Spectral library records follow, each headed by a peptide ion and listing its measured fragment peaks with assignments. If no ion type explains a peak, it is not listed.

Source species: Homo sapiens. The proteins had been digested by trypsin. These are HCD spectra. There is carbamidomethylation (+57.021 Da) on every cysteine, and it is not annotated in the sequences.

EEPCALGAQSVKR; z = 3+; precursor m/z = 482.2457
mz 101.0712 intens 0.16 "imm(Q)"
mz 102.0552 intens 0.41 "a1"
mz 175.1186 intens 0.26 "y1"
mz 231.0972 intens 0.49 "a2"
mz 241.0814 intens 0.30 "b2-H2O"
mz 329.1270 intens 0.23 "internal PCA"
mz 373.2188 intens 0.20 "y7^2"
mz 396.2162 intens 1.00 "y11^3"
mz 429.7608 intens 0.18 "y8^2"
mz 465.2798 intens 0.22 "y9^2"
mz 489.3135 intens 0.24 "y4"
mz 545.2943 intens 0.33 "y10^2"
mz 593.8205 intens 0.51 "y11^2"
mz 745.4302 intens 0.34 "y7"
mz 858.5135 intens 0.15 "y8"
mz 929.5506 intens 0.17 "y9"
Estimated confidence: secure

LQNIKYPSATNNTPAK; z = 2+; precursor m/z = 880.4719
mz 129.1023 intens 0.46 "y1-H2O"
mz 130.0861 intens 0.13 "y1-NH3"
mz 147.1124 intens 0.13 "y1"
mz 185.0920 intens 0.10 "internal PS"
mz 200.1390 intens 0.25 "y2-H2O"
mz 242.1502 intens 0.71 "b2"
mz 243.1080 intens 0.10 "internal QN"
mz 315.2024 intens 0.55 "y3"
mz 339.1661 intens 0.14 "b3-NH3"
mz 356.1925 intens 1.00 "b3"
mz 441.2810 intens 0.12 "a4"
mz 469.2764 intens 0.25 "b4"
mz 742.4294 intens 0.11 "b6-H2O"
mz 760.4372 intens 0.24 "b6"
mz 816.4266 intens 0.15 "y8"
mz 903.4557 intens 0.11 "y9"
mz 982.4967 intens 0.13 "y10-H2O"
mz 1000.5067 intens 0.90 "y10"
mz 1163.5732 intens 0.43 "y11"
mz 1291.6698 intens 0.31 "y12"
Estimated confidence: secure